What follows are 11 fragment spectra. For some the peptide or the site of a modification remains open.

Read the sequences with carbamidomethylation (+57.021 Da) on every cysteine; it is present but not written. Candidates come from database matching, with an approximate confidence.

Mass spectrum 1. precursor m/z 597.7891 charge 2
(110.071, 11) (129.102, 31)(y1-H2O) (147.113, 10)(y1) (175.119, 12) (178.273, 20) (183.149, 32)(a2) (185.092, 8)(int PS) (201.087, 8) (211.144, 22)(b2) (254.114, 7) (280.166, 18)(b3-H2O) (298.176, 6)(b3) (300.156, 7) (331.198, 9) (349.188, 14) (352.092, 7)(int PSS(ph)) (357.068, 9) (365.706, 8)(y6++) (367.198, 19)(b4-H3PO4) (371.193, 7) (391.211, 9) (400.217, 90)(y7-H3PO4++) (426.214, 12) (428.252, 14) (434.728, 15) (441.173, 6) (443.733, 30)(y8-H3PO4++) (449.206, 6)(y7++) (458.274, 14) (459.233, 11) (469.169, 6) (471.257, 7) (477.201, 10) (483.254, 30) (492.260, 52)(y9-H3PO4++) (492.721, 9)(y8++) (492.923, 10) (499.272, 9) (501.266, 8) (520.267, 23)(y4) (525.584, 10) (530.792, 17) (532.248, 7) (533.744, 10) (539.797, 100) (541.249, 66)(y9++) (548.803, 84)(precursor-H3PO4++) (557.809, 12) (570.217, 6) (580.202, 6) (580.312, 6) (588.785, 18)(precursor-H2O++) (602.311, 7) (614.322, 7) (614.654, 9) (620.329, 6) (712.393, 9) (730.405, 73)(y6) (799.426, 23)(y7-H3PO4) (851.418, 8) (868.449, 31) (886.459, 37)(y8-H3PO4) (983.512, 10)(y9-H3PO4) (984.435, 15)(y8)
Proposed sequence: LPSS(ph)PLGCRK
Reliability: near certain, 99%
Alternative assignments: none close
Mods: phosphorylation on S4
Share of listed intensity explained: 57%
Bond coverage: 6 of 9

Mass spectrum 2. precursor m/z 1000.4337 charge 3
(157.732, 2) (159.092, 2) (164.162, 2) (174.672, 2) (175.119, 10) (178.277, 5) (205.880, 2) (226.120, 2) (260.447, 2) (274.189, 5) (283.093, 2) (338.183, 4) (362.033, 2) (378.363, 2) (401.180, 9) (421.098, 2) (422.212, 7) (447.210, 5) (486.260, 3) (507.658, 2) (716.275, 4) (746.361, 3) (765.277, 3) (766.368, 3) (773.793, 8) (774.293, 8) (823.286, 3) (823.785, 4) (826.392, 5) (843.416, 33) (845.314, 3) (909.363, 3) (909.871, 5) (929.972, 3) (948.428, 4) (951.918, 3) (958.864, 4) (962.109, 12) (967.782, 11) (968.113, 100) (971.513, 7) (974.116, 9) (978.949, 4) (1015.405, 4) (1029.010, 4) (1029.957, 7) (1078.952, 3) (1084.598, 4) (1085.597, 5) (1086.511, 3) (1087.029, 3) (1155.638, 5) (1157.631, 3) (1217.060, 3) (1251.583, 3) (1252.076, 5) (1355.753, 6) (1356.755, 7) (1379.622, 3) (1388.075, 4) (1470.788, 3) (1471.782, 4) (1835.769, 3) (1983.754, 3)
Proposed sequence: no confident match

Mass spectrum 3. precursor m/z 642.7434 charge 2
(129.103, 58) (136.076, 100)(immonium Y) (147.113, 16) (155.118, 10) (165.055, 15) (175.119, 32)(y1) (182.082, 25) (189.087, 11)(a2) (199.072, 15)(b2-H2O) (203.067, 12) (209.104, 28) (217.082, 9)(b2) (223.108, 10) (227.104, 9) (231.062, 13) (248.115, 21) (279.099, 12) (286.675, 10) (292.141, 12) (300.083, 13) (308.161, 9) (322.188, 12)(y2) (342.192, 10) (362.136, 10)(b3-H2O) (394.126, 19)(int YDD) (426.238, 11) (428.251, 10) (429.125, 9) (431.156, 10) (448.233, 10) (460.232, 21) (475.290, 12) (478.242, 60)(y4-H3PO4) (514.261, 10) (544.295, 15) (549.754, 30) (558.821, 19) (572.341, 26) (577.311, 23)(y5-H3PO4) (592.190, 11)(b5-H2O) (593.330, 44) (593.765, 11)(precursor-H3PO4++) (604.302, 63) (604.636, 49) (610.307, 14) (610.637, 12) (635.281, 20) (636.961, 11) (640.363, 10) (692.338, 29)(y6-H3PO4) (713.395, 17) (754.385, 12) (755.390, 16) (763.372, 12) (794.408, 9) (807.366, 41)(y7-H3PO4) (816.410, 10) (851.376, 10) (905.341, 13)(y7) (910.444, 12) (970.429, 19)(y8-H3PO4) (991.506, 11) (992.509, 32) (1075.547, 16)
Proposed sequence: ESYDDVSS(ph)FR
Reliability: toss-up, 60%
Alternative assignments: ESYDDVS(ph)SFR (long shot, 35%)
The fragments leave the site open.

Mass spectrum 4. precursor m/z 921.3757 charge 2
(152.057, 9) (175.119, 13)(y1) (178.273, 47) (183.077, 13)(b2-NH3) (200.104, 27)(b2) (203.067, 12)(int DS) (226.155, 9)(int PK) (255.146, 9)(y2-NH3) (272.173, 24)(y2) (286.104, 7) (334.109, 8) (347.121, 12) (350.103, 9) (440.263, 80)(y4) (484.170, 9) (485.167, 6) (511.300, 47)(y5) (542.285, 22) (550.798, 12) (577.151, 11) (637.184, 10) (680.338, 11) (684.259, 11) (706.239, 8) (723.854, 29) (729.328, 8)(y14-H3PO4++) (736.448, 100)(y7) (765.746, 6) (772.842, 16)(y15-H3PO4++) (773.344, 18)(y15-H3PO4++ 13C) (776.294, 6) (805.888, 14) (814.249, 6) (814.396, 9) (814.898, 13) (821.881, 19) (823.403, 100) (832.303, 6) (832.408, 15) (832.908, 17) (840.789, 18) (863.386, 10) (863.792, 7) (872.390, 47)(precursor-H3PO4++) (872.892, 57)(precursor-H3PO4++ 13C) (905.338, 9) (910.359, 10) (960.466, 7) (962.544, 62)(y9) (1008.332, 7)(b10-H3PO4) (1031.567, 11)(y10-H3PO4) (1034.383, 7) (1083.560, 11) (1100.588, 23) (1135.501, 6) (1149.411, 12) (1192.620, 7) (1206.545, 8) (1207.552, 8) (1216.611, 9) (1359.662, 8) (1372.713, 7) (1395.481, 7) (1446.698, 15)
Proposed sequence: AQSGS(ph)DSS(ph)PEPKAPAPR
Reliability: toss-up, 50%
Alternative assignments: AQSGSDS(ph)S(ph)PEPKAPAPR (long shot, 30%); AQS(ph)GSDSS(ph)PEPKAPAPR (long shot, 10%); AQSGS(ph)DS(ph)SPEPKAPAPR (long shot, 5%)
The fragments leave the site open.

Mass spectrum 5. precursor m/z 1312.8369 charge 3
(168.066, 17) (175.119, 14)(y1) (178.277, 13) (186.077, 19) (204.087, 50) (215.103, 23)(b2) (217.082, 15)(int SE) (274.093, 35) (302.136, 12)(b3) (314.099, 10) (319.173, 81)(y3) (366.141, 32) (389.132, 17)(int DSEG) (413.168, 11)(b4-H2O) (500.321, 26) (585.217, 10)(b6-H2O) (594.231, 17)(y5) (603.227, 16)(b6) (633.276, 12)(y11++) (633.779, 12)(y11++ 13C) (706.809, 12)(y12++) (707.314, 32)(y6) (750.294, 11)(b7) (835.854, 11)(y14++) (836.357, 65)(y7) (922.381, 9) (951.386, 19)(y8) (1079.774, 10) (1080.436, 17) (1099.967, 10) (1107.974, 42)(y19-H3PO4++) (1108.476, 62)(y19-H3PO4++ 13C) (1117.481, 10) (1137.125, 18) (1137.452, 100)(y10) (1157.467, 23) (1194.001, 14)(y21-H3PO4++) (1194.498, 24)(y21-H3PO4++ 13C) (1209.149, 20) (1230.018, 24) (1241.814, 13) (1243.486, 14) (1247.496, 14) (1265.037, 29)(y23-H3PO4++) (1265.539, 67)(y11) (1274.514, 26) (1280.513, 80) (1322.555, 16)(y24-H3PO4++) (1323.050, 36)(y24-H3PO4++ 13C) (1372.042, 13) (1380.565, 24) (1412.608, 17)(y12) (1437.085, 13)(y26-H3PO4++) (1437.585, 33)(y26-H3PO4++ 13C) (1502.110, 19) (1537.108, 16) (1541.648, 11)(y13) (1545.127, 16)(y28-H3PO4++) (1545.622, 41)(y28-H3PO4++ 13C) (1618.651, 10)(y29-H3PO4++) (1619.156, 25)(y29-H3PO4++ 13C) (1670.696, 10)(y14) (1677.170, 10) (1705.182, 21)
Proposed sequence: VDSEGDFSENDDAAGDFRS(ph)GDEEFKGEDELCDSGR
Reliability: near certain, 99%
Alternative assignments: none close
Mods: phosphorylation on S19
Share of listed intensity explained: 62%
Bond coverage: 15 of 34

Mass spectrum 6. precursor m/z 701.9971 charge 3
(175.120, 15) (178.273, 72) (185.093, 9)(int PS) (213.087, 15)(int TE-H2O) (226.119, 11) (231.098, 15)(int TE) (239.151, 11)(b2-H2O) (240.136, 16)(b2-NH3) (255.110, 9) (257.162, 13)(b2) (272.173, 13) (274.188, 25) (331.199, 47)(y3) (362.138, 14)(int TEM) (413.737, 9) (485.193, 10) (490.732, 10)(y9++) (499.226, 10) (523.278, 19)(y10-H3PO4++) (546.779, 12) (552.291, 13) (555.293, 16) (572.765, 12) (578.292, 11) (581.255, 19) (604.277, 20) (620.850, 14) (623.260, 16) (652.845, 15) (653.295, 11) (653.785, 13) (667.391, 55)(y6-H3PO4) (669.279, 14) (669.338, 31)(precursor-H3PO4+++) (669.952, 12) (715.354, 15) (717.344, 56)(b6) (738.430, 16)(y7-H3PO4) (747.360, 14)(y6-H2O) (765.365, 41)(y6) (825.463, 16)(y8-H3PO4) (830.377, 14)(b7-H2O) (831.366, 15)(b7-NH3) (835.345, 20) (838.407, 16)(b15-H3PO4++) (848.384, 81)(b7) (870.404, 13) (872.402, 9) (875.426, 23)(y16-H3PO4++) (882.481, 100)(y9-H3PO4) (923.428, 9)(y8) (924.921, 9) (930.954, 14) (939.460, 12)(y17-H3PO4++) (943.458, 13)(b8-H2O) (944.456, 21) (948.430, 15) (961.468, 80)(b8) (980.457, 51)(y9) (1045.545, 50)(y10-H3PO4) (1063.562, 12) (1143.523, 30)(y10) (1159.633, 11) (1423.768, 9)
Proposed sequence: KQTETEMLYGSAPRT(ph)PSK
Reliability: very likely, 95%
Alternative assignments: none close
Mods: phosphorylation on T15
Share of listed intensity explained: 63%
Bond coverage: 8 of 17

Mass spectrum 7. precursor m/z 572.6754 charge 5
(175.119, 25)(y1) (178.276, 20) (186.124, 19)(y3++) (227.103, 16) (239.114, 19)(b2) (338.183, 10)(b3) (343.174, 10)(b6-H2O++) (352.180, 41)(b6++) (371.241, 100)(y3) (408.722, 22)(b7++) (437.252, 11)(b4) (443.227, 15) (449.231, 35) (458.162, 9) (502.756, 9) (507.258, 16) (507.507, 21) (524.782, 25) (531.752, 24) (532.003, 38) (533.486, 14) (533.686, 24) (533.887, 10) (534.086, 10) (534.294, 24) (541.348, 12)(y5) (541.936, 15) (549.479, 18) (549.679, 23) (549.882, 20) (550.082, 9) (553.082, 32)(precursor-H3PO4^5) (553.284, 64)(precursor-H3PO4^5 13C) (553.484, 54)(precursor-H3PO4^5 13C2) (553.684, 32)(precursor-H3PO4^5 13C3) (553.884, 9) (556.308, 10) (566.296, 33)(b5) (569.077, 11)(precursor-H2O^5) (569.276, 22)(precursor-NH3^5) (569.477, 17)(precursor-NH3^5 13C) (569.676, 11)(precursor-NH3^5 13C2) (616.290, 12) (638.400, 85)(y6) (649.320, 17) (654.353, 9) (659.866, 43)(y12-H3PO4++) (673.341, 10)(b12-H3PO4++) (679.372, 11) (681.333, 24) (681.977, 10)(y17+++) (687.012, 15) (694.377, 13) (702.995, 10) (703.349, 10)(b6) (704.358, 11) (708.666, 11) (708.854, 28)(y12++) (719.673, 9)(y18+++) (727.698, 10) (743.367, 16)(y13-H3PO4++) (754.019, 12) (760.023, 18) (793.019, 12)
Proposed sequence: HTVVEHLVSHHS(ph)PQRTES(ph)PGIPVR
Reliability: very likely, 85%
Alternative assignments: HTVVEHLVSHHS(ph)PQRT(ph)ESPGIPVR (long shot, 5%); HTVVEHLVS(ph)HHSPQRTES(ph)PGIPVR (long shot, 5%)
The fragments leave the site open.
Mods: phosphorylation on S12 and phosphorylation on S18
Share of listed intensity explained: 56%
Bond coverage: 11 of 23

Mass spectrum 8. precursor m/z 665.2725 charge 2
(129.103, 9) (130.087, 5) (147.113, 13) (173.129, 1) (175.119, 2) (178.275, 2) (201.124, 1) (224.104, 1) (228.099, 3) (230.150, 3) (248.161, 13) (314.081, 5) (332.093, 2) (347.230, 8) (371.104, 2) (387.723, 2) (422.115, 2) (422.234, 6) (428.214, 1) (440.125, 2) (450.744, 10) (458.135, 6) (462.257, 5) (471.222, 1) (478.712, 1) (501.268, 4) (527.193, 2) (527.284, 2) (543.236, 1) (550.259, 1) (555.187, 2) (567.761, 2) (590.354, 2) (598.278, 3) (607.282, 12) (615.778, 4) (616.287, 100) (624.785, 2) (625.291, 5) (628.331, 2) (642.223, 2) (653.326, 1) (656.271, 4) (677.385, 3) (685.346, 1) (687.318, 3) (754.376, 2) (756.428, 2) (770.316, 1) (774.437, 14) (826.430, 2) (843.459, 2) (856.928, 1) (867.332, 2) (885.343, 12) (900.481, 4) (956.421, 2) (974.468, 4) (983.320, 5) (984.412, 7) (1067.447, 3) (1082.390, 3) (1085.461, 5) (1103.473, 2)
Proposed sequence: no confident match

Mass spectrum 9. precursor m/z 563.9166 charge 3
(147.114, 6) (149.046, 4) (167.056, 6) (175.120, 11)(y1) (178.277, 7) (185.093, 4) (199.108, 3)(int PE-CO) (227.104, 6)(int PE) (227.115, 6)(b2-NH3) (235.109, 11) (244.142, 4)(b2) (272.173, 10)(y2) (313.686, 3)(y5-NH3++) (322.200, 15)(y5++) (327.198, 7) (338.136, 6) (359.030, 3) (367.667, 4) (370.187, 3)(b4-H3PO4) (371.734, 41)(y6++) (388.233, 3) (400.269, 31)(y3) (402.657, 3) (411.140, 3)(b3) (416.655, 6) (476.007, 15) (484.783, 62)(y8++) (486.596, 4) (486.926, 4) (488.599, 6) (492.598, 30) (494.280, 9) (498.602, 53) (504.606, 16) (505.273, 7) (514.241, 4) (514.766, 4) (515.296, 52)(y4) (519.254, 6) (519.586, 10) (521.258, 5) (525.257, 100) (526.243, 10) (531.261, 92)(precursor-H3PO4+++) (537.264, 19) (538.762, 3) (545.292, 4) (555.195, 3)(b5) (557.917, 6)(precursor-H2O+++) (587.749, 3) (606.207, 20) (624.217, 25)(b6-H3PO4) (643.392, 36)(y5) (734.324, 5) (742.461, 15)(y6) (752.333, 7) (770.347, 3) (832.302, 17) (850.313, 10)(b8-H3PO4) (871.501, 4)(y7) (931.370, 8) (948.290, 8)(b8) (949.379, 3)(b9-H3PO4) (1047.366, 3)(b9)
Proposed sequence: SRS(ph)GSS(ph)PEVKDKPR
Reliability: likely, 75%
Alternative assignments: SRSGS(ph)S(ph)PEVKDKPR (long shot, 15%)
The fragments leave the site open.

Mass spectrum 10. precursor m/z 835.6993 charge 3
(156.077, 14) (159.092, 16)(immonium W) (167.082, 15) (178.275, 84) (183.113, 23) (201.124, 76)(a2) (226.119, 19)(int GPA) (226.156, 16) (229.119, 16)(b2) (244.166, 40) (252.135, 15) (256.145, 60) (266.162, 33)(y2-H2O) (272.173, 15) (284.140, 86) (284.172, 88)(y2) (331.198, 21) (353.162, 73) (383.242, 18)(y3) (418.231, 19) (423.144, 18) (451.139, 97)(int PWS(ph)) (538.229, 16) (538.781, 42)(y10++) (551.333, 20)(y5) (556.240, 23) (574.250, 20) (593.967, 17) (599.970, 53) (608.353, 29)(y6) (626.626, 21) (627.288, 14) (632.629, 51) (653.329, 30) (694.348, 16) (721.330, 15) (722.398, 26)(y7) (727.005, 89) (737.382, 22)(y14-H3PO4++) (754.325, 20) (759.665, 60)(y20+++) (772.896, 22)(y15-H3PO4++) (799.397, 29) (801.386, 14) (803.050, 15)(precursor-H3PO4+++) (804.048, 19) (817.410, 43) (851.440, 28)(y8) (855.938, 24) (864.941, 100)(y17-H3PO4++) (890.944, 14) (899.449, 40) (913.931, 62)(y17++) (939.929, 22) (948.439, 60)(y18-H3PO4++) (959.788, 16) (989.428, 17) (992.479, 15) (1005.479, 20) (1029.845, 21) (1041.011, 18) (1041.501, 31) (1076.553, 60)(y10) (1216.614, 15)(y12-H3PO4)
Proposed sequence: EVPWS(ph)PSAEKAS(ph)PQENGPAVHK
Reliability: near certain, 98%
Alternative assignments: none close
Mods: phosphorylation on S5 and phosphorylation on S12
Share of listed intensity explained: 43%
Bond coverage: 9 of 21

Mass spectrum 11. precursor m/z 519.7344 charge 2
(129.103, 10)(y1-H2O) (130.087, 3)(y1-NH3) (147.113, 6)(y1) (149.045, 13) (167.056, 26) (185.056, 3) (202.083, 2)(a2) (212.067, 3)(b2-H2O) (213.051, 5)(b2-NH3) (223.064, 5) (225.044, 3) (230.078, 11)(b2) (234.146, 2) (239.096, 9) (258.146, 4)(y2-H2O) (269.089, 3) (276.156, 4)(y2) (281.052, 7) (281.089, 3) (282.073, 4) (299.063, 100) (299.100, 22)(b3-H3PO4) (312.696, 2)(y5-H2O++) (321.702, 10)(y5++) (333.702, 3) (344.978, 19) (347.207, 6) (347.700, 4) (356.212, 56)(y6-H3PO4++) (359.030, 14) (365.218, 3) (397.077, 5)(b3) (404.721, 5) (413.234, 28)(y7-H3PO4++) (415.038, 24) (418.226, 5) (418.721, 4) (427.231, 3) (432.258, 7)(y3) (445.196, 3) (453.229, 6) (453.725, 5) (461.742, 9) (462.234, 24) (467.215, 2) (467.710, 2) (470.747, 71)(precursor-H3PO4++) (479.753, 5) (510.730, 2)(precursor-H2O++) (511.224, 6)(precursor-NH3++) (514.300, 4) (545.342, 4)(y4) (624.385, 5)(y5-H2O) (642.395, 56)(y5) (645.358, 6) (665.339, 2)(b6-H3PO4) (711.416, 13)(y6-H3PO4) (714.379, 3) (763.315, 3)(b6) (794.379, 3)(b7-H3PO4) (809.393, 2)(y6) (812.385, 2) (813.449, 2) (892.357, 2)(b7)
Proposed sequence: DNS(ph)PLREK
Reliability: near certain, 99%
Alternative assignments: none close
Mods: phosphorylation on S3
Share of listed intensity explained: 51%
Bond coverage: 6 of 7

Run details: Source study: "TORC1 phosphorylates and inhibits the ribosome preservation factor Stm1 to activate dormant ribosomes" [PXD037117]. Species in the dataset: Saccharomyces cerevisiae and Homo sapiens. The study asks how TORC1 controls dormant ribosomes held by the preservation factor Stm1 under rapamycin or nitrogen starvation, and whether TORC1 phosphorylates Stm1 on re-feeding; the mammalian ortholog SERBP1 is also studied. Tandem mass spectra were obtained on Orbitrap Fusion Lumos.